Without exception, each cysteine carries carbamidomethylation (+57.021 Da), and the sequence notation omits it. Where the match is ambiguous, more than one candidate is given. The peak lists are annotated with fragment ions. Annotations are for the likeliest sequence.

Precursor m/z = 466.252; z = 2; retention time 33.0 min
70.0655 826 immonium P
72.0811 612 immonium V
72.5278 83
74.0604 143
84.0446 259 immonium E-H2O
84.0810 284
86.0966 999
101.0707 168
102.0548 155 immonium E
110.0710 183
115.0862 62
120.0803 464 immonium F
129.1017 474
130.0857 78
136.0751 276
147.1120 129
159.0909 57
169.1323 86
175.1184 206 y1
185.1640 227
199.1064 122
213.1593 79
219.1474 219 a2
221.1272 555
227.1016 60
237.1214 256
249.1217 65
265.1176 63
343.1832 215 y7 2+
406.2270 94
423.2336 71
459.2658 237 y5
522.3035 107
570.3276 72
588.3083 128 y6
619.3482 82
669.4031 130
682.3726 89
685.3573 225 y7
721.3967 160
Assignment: VFPEGVGAR
Probability correct: 99%
PTMs: none | Elemental formula: C42H66N12O12 | Calculated mass: 930.4923 Da | Matched intensity: 40% | From protein: Phosphoribosylformylglycinamidine cyclo-ligase (purM, A0A0K2G9D1) | Protein positions: 258-266 | Protein's organism: Nitrospira moscoviensis | Measured neutral mass: 930.489 Da | Order not shown by the fragments: V1-F2, G5-A8

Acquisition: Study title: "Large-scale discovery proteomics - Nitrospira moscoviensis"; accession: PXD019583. The origin of the sample is Nitrospira moscoviensis. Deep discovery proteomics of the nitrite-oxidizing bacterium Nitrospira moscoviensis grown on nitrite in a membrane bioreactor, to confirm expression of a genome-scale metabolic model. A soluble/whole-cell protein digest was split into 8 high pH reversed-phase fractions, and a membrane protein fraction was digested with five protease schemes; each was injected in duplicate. Experimental condition: run type: fraction series; strain: M-1; genome: NZ_CP011801.1; material: cells; medium: NOB mineral salts medium with nitrite; setting: membrane bioreactor, steady state; extract: soluble protein fraction, high pH reversed-phase fractionated; fraction: high pH fraction 4. The protein sample was treated with trypsin for digestion. MS used: Q Exactive.